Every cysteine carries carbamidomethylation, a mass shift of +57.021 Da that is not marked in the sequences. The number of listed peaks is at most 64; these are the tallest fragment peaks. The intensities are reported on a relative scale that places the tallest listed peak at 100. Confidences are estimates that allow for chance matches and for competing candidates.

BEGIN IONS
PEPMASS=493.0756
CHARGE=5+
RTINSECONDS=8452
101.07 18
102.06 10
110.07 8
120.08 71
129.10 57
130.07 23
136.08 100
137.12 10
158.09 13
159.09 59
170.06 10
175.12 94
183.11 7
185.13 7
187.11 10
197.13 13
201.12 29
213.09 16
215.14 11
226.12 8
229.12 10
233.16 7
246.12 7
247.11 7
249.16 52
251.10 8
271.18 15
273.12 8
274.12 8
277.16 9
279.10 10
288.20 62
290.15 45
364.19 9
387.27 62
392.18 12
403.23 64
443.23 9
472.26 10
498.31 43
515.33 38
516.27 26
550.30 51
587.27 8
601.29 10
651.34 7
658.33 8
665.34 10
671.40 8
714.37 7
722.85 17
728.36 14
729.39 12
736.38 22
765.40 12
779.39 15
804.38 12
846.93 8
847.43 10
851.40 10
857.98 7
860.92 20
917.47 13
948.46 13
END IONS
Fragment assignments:
mz,ion
175.12,y1 +R
288.20,y2 +L
387.27,y3 +V
515.33,y4 +Q
671.40,y11(2+)
277.16,b2 +LY
392.18,b3 +D
860.92,b14(2+)
917.47,b15(2+) +L
158.09,y1-NH3
271.18,y2-NH3
498.31,y4-NH3
249.16,a2
101.07,imm(Q)
102.06,imm(E)
136.08,imm(Y)
Best candidate: LYDLDKDEKISRDELLQVLR 0.90
Mods: none
Monoisotopic mass: 2460.3224 Da
Precursor mass error: +7.8 ppm
Protein: Calcineurin B homologous protein 1 (CHP1, Q99653)
Location: 121-140
Taxon: Homo sapiens
Measured neutral mass: 2460.342 Da
Order taken from the database: L1-Y2, L4-K9, I10-E14

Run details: The sample derives from Homo sapiens. Sample details: material: breast tumour tissue (FFPE) spiked with super-SILAC mix. Digestion protease: trypsin. These are HCD spectra.